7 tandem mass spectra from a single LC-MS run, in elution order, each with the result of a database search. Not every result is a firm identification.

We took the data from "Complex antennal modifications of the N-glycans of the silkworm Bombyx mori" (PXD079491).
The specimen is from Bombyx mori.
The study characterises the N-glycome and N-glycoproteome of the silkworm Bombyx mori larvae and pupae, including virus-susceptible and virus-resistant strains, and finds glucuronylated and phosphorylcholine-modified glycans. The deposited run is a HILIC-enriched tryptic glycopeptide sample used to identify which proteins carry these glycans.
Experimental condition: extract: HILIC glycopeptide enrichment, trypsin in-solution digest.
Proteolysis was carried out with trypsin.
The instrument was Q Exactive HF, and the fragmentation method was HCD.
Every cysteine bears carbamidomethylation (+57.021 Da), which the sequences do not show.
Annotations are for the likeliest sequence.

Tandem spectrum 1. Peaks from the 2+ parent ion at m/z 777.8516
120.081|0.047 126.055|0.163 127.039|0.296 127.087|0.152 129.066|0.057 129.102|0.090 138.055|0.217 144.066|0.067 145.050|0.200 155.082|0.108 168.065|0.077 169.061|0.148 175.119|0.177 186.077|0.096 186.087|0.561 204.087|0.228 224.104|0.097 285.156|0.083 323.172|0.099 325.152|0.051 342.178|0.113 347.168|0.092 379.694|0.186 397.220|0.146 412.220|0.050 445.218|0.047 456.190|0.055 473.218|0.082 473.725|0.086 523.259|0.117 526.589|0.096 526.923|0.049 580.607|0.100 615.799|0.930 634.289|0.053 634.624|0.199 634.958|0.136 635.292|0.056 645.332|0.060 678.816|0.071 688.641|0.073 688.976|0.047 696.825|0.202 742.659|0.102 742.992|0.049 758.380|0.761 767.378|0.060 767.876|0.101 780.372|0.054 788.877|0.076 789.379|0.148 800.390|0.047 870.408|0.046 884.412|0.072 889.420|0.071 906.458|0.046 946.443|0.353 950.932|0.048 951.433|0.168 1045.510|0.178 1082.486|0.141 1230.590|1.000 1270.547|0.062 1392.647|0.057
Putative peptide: no confident match
Precursor neutral mass: 1553.689 Da

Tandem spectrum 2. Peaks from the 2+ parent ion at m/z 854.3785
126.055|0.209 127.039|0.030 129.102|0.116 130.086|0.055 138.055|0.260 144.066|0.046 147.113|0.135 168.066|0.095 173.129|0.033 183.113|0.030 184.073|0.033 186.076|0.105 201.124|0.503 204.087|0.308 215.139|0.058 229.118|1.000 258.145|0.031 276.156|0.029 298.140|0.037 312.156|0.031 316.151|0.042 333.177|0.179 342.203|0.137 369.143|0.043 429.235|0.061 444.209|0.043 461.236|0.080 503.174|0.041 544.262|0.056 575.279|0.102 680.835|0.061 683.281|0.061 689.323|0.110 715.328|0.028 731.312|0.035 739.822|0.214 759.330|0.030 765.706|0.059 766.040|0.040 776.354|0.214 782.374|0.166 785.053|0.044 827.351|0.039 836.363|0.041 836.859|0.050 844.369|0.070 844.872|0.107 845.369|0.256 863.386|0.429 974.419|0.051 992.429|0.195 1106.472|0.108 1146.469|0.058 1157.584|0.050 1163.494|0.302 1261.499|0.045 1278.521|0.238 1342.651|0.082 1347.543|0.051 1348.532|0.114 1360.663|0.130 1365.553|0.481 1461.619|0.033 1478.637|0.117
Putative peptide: no peptide assigned
Precursor neutral mass: 1706.742 Da

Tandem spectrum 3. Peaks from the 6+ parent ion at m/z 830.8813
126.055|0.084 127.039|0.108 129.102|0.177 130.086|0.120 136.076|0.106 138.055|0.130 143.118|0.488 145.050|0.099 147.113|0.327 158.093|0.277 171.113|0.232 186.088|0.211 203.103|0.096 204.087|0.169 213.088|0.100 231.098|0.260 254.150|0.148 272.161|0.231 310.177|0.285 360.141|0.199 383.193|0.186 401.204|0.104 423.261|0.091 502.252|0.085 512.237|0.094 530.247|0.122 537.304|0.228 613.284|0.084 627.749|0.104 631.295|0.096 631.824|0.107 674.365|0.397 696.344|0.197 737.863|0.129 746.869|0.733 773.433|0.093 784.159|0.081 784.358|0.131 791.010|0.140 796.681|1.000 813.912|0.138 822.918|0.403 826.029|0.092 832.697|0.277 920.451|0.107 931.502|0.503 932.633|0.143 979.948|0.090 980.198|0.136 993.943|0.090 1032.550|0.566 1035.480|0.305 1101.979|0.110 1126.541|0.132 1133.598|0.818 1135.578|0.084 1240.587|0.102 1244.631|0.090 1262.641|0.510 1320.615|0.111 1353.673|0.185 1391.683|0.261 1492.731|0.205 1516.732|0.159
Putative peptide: unknown
Precursor neutral mass: 4979.244 Da

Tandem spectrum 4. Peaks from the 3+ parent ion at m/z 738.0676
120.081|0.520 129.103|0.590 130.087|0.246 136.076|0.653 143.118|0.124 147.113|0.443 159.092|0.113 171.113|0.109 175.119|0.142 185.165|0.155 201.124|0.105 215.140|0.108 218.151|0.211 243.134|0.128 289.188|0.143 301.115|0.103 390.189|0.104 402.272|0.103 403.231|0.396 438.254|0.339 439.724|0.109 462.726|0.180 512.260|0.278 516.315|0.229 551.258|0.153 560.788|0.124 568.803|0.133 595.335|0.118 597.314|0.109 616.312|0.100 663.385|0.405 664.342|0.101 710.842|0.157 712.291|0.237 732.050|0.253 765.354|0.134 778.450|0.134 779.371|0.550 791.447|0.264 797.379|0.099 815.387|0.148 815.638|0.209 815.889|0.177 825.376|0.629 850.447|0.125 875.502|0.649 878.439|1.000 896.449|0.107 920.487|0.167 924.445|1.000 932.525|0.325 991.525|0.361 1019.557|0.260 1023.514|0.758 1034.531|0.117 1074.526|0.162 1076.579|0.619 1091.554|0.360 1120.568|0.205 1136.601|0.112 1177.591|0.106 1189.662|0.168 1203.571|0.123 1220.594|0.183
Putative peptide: no confident match
Precursor neutral mass: 2211.181 Da

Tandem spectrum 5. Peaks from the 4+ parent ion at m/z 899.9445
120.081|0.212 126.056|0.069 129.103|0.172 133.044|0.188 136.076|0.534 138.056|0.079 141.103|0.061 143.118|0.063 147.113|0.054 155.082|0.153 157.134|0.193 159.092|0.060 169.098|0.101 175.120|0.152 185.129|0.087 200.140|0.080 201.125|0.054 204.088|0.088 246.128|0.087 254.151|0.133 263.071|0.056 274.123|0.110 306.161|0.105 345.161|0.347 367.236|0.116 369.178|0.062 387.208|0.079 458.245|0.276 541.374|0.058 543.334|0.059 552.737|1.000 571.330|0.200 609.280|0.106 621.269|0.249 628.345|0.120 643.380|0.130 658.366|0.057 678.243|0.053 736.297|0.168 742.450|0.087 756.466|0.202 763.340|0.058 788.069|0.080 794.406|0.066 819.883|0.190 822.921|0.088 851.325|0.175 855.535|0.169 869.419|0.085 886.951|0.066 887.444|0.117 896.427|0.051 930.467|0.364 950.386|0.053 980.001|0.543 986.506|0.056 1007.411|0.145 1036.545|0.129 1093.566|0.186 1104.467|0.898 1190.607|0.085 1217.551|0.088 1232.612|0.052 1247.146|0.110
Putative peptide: no reliable match
Precursor neutral mass: 3595.749 Da

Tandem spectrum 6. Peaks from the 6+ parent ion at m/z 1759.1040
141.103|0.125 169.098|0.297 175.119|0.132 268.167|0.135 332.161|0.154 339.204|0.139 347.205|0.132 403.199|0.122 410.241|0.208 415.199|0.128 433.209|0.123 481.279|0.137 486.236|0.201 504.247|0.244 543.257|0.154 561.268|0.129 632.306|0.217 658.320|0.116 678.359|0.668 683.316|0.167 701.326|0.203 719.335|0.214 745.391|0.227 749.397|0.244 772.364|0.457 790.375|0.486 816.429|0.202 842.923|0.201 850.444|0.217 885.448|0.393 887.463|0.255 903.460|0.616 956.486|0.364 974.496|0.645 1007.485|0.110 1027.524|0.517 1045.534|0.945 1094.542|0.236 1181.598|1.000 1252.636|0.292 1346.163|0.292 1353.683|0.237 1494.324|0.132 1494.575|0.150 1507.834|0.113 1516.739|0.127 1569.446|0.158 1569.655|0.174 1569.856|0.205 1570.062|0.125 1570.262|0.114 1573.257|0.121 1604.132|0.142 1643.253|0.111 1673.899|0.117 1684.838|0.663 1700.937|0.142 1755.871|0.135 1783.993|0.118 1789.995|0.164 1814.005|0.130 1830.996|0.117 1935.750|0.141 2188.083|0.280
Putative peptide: no peptide assigned
Precursor neutral mass: 10548.580 Da

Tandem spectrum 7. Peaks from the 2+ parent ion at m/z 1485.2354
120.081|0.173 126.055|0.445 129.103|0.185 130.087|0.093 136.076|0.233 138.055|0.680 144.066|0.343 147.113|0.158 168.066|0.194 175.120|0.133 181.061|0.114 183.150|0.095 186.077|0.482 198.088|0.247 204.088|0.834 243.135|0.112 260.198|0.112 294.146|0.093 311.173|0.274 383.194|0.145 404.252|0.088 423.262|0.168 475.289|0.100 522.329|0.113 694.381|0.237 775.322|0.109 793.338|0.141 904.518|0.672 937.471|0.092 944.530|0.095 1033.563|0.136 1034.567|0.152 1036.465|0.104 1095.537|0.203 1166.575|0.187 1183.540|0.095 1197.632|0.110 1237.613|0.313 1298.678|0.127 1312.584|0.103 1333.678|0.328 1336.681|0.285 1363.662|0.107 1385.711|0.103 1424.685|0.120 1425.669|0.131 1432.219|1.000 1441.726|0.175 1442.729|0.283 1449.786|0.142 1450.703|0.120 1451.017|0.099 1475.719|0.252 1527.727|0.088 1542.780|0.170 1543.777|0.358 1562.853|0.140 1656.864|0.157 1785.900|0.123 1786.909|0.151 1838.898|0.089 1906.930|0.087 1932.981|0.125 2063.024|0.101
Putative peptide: no reliable match
Precursor neutral mass: 2968.456 Da
Several fragments fit a peptide of similar m/z: IEGGDSSFLEFEITGSTYEPIGDVYLK/2 at m/z 1483.73, with 147.11 -> y(1), 243.14 -> b(2), 260.20 -> y(2), 423.26 -> y(3), 522.33 -> y(4), 694.38 -> y(6), 793.34 -> b(8), 904.52 -> y(8), 1033.56 -> y(9), 1441.73 -> y(13)